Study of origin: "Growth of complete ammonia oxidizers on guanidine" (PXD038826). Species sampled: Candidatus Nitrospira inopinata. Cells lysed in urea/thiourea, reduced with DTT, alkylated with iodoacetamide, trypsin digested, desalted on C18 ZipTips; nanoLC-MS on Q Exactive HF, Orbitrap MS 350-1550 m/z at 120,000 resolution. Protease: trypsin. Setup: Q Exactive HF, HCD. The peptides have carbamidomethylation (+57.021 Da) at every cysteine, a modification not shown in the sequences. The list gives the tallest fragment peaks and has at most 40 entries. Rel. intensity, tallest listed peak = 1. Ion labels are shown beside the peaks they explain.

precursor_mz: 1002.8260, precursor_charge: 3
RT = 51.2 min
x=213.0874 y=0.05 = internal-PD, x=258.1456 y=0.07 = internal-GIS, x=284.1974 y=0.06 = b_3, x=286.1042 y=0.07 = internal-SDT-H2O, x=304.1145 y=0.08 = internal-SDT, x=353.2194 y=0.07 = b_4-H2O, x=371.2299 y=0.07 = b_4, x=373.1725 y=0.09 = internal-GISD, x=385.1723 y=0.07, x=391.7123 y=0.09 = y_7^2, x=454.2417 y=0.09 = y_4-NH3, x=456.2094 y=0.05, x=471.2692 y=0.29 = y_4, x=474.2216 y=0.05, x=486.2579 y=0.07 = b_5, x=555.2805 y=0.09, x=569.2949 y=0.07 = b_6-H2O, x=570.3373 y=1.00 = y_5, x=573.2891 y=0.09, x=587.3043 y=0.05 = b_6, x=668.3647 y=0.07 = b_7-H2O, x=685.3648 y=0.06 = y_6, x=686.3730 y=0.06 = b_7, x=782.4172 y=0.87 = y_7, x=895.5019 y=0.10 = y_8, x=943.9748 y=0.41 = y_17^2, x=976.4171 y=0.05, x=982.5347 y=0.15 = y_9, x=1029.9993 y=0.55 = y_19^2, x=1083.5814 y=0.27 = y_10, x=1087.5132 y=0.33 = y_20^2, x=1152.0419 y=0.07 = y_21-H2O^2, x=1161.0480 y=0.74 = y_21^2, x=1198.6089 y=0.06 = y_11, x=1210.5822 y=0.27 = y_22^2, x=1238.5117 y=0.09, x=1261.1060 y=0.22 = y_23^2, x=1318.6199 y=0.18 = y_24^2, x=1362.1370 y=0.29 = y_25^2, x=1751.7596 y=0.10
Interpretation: LGISDTVFDGDGRITCTDTSLPDVPQAR
Match confidence: confident, 99%
Calculated monoisotopic mass: 3005.4400 Da
Precursor mass error: +5.4 ppm
Explained intensity: 92%
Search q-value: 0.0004
Protein match: Uncharacterized protein (NITINOP_1582, A0A0S4KTC6)
Residues: 389-416
Organism: Candidatus Nitrospira
Measured neutral mass: 3005.456 Da
Residues the ladder does not order: L1-I3, G10-D11, G12-T17, P25-R28